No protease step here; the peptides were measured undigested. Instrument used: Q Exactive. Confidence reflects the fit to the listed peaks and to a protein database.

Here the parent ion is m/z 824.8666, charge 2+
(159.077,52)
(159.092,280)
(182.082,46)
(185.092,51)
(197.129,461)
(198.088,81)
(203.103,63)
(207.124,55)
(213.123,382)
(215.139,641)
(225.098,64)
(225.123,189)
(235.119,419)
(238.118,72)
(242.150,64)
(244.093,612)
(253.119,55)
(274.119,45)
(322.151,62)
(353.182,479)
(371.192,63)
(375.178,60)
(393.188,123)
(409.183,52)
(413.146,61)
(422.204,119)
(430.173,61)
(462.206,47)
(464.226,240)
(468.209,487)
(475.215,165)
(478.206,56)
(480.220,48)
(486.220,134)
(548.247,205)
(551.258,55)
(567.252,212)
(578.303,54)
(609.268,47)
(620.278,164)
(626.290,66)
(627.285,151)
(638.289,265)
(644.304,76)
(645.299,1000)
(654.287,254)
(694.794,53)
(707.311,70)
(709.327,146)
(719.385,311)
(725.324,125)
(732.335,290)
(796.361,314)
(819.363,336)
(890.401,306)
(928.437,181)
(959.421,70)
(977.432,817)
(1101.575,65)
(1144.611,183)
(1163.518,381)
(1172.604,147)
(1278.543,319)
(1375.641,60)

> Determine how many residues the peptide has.
Residue count: 15.

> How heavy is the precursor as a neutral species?
1647.719 Da, where the mass equals 2 times (m/z − 1.00728).

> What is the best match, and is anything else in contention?
EIQDWSASSPHSAAY
ID confidence: confident

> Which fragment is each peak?
159.08: internal SA
159.09: immonium W
182.08: y1
185.09: internal SP
207.12: internal PH-CO
215.14: a2
225.10: internal HS
225.12: b2-H2O
235.12: internal PH
242.15: internal IQ
244.09: internal QD
253.12: y2
274.12: internal WS
322.15: internal SPH
353.18: b3-H2O
371.19: b3
393.19: internal PHSA
409.18: internal SSPH
430.17: internal QDW
464.23: internal PHSAA
468.21: b4-H2O
480.22: y10-H2O²⁺
486.22: b4
548.25: y5
627.29: y6-H2O
645.30: y6
654.29: b5-H2O
694.79: y13-H2O²⁺
725.32: b14-H2O²⁺
732.34: y7
819.36: y8
890.40: y9
959.42: y10-H2O
977.43: y10
1163.52: y11
1278.54: y12

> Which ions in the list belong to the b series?
b3 and b4.

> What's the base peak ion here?
The peak at m/z 645.299 is assigned to y6, which represents the last 6 residues (PHSAAY), charge 1+.

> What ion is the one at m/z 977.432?
That peak, m/z 977.432, is y10: the last 10 residues (SASSPHSAAY), charge 1+.